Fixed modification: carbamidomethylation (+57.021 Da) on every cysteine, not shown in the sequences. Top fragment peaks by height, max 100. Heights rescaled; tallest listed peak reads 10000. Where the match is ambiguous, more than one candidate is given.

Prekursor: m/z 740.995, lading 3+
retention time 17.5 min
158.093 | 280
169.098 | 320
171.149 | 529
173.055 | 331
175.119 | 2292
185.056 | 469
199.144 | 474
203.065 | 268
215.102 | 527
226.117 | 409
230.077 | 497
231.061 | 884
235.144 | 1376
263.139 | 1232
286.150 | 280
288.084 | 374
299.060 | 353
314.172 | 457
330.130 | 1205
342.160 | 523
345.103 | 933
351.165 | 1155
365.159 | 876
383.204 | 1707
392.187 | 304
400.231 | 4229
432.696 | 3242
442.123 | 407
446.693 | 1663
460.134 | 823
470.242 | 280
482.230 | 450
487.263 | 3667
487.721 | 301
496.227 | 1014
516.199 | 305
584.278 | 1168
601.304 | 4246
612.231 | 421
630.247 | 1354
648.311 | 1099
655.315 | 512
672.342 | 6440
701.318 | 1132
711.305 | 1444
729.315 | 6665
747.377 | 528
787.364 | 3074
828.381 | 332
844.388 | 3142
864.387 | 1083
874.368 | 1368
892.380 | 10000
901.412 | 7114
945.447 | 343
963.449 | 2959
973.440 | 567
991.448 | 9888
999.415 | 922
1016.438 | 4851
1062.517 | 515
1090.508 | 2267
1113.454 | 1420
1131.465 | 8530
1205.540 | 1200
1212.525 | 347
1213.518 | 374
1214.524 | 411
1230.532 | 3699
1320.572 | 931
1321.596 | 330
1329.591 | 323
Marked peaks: y1 +R 175.119; y3 +PQ 400.231; y4 +S 487.263; y5 +N 601.304; y6 +A 672.342; y7 +D 787.364; y8 +G 844.388; y9 +G 901.412; y10 +D 1016.438; y11 +D 1131.465; y12 +V 1230.532; y13 +V 1329.591; b4 516.199; b5 +N 630.247; b6 +V 729.315; b6^2+ 365.159; b7 +Y 892.380; b7^2+ 446.693; b8 +V 991.448; b8^2+ 496.227; b9 +V 1090.508; b10 +D 1205.540; b11 +D 1320.572; y1-NH3 158.093; y2-NH3 286.150; y3-NH3 383.204; y5-NH3 584.278; y6-NH3 655.315; y10-NH3 999.415; y11-H2O 1113.454; y12-H2O 1212.525; y12-NH3 1213.518; b5-H2O 612.231; b6-H2O 711.305; b7-H2O 874.368; b8-H2O 973.440; a6 701.318; a7 864.387; a8 963.449; a9 1062.517; int VV-CO 171.149; int DG 173.055; int VV 199.144; int DD-CO 203.065; int VD 215.102; int PQ 226.117; int DGG 230.077; int DD 231.061; int VY-CO 235.144; int VY 263.139; int DDG 288.084; int VVD 314.172; int VDD 330.130; int DDGG 345.103; y12-NH3 13C 1214.524
Proposed peptides: {"EDDRNVYVVDDGGDANSPQR": "confident"}
Backbone bonds with an ion: 15 of 19
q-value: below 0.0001
Organism: Myxococcus xanthus
Stretches of unproven order: E1-R4, P18-Q19

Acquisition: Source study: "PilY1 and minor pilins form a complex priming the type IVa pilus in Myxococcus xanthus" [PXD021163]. Origin (species): Myxococcus xanthus DK 1622. Sample conditions: strain: DK1622 derivative. Proteolysis: trypsin. Acquired on Q Exactive.